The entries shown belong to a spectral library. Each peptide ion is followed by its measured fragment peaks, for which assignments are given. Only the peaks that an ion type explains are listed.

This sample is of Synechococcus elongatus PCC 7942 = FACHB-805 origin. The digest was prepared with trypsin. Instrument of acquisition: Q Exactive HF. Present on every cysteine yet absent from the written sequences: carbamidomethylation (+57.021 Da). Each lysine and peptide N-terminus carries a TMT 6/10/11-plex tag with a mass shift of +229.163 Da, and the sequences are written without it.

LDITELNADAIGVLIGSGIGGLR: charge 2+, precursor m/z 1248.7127
112.087 : 3 Imm-R-NH3
158.093 : 6 y1-NH3
175.119 : 29 y1
185.129 : 4 AI internal
228.135 : 7 LN internal
229.118 : 4 DI internal
230.170 : 69 intact tag
270.182 : 4 IGV internal
300.155 : 3 DAI internal
315.167 : 3 IGSG internal
315.259 : 19 a1
343.255 : 19 b1
345.225 : 4 y3
385.220 : 5 y4-NH3
402.246 : 6 y4
458.281 : 100 b2
543.370 : 7 a3
571.366 : 27 b3
644.416 : 4 a4
672.413 : 15 b4
699.380 : 6 y8-NH3
716.406 : 14 y8
773.460 : 11 a5
783.443 : 3 b5-H2O
801.455 : 41 b5
829.489 : 7 y9
914.540 : 12 b6
942.575 : 9 y10
1028.584 : 12 b7
1098.664 : 16 y12
1211.749 : 5 y13
1212.751 : 5 y13+i
1214.647 : 14 b9
1240.210 : 9 precursor-NH3(2+)
1282.785 : 34 y14
1283.789 : 36 y14+i
1285.684 : 7 b10
1286.688 : 8 b10+i
1397.810 : 6 y15
1455.793 : 4 b12
1468.852 : 4 y16
1582.896 : 11 y17
1583.891 : 12 y17+i
1695.974 : 6 y18
1696.976 : 9 y18+i
1825.017 : 3 y19
1926.066 : 4 y20
1927.071 : 9 y20+i
2039.153 : 5 y21
2040.156 : 10 y21+i
Assignment confidence: high

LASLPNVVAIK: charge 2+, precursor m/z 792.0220
230.170 : 100 intact tag
272.161 : 3 ASL internal
280.166 : 4 SLP-H2O internal
298.176 : 4 SLP internal
311.171 : 15 PNV internal
315.260 : 16 a1
325.187 : 6 LPN internal
343.254 : 25 b1
376.276 : 41 y1
386.297 : 6 a2
410.240 : 5 PNVV internal
414.292 : 26 b2
424.256 : 3 LPNV internal
473.329 : 9 a3
481.277 : 7 PNVVA internal
483.313 : 10 b3-H2O
489.360 : 18 y2
501.324 : 52 b3
560.397 : 21 y3
586.413 : 14 a4
596.397 : 8 b4-H2O
614.408 : 30 b4
659.466 : 13 y4
758.533 : 4 y5
825.504 : 10 b6
872.577 : 3 y6
896.579 : 3 a7
924.572 : 6 b7
969.630 : 21 y7
1023.641 : 4 b8
1094.681 : 3 b9
1095.679 : 4 b9+i
1240.783 : 2 y10
Assignment confidence: high

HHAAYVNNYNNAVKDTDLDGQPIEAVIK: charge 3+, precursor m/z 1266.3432
110.072 : 7 Imm-H
136.076 : 3 Imm-Y
181.109 : 3 HA-CO internal
183.149 : 9 PI-CO internal
209.103 : 8 HA internal
211.144 : 6 PI internal
230.170 : 100 intact tag
280.141 : 3 HAA internal
339.234 : 21 a1
340.187 : 10 PIE internal
367.229 : 62 b1
376.276 : 69 y1
405.216 : 3 b5(2+)
411.224 : 12 PIEA internal
443.204 : 4 HAAY internal
476.293 : 15 a2
489.360 : 45 y2
504.288 : 45 b2
510.293 : 7 PIEAV internal
511.774 : 3 b7(2+)
547.331 : 5 a3
568.794 : 3 b8(2+)
575.325 : 36 b3
588.428 : 20 y3
618.367 : 3 a4
623.376 : 2 PIEAVI internal
646.362 : 28 b4
650.326 : 2 b9(2+)
659.465 : 26 y4
689.366 : 3 KDTD internal
770.499 : 2 y5-H2O
781.431 : 8 a5
788.508 : 18 y5
799.886 : 3 b12(2+)
800.386 : 3 b12(2+)+i
809.426 : 26 b5
880.498 : 3 a6
901.591 : 3 y6
908.494 : 13 b6
980.635 : 2 y7-H2O
998.645 : 50 y7
1022.537 : 8 b7
1028.052 : 6 b14(2+)
1050.602 : 5 y15(2+)
1077.051 : 3 b15-NH3(2+)
1085.563 : 14 b15(2+)
1136.581 : 7 b8
1183.726 : 30 y9
1185.087 : 3 b17-NH3(2+)
1193.601 : 11 b17(2+)
1249.698 : 2 y19(2+)
1260.672 : 7 precursor-NH3(3+)
1271.647 : 2 a9
1298.753 : 6 y10
1299.145 : 4 b19-NH3(2+)
1299.647 : 7 b9
1307.658 : 10 b19(2+)
1336.161 : 2 b20(2+)
1391.689 : 3 b21-NH3(2+)
1400.197 : 10 b21(2+)
1411.838 : 11 y11
1413.690 : 4 b10
1527.731 : 4 b11
1598.764 : 4 b12
1611.856 : 4 y25(2+)
1627.913 : 6 y13
1638.866 : 2 y26-NH3(2+)
1697.837 : 5 b13
1715.899 : 2 y27(2+)
1742.938 : 4 y14
2100.213 : 3 y15
Assignment confidence: high